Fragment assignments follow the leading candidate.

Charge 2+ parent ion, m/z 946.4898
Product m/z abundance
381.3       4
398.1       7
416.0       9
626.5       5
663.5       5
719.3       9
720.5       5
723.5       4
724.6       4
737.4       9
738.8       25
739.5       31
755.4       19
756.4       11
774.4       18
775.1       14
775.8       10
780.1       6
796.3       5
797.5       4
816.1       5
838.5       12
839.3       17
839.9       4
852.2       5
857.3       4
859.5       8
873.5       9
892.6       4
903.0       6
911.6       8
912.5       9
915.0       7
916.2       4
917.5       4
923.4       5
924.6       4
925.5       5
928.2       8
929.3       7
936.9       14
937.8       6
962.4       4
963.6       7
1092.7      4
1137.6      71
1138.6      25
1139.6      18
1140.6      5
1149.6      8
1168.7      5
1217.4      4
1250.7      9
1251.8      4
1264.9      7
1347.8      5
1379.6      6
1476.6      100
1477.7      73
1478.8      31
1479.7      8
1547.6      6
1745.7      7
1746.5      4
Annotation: 796.3 is y6, 911.6 is y7, 1137.6 is y9, 1250.7 is y10, 1379.6 is y11, 1476.6 is y12, 738.8 is y12^2, 774.4 is y13^2, 859.5 is y15^2, 903.0 is y16^2, 416.0 is b5, 755.4 is b8, 1745.7 is b16, 398.1 is b5-H2O, 737.4 is b8-H2O, 963.6 is b10-H2O, 756.4 is b8 iso1, 1138.6 is y9 iso1, 1251.8 is y10 iso1, 1477.7 is y12 iso1
Peptide matches:
#1 SSGLAPELPEDLYM[Oxidation]LIK [high, 99%]
Modified residues: oxidation on M14
Cleavages seen: 10 of 16
Protein: Splicing factor u2af large subunit (LEL_04980, A0A168HRZ7)
Position in protein: 732-748
Measured neutral mass: 1890.965 Da
Residues whose order the peaks leave open: G3-L4, P9-E10, L12-I16

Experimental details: Digestion: trypsin. Analysis was carried out on LTQ Orbitrap. Expect fragment mass errors of up to 0.5 m/z.